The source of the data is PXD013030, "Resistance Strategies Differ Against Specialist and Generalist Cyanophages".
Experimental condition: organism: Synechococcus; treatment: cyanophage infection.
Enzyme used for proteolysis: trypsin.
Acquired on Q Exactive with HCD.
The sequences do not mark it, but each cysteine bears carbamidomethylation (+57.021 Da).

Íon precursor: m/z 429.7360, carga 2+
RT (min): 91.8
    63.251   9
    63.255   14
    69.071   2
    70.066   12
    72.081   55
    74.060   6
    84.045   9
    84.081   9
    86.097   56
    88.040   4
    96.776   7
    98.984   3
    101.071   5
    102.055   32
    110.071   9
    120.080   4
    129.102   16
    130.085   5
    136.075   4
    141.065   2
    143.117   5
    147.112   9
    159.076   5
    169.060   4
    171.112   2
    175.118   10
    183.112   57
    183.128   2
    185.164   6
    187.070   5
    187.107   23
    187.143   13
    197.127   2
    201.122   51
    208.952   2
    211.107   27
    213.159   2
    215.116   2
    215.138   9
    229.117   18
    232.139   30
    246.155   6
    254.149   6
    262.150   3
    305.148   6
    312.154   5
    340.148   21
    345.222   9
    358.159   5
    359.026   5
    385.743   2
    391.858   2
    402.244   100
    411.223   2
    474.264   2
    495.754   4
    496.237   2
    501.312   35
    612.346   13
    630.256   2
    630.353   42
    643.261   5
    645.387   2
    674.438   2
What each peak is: 175.118 -> y1, 232.139 -> y2, 345.222 -> y3, 402.244 -> y4, 501.312 -> y5, 630.353 -> y6, 229.117 -> b2, 358.159 -> b3, 612.346 -> y6-H2O, 211.107 -> b2-H2O, 340.148 -> b3-H2O, 496.237 -> b5-H2O, 102.055 -> a1, 201.122 -> a2, 143.117 -> int. GL-CO, 171.112 -> int. GL, 72.081 -> imm(V), 84.045 -> imm(E-H2O), 86.097 -> imm(L/I)
Candidate: EVEVGLGR
Match confidence: confident
Chemical formula: C36H63N11O13 | Monoisotopic mass: 857.4607 Da | Precursor error: -3.8 ppm | Backbone bonds with an ion: 6 of 7 | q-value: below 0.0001 | Order taken from the database: E1-V2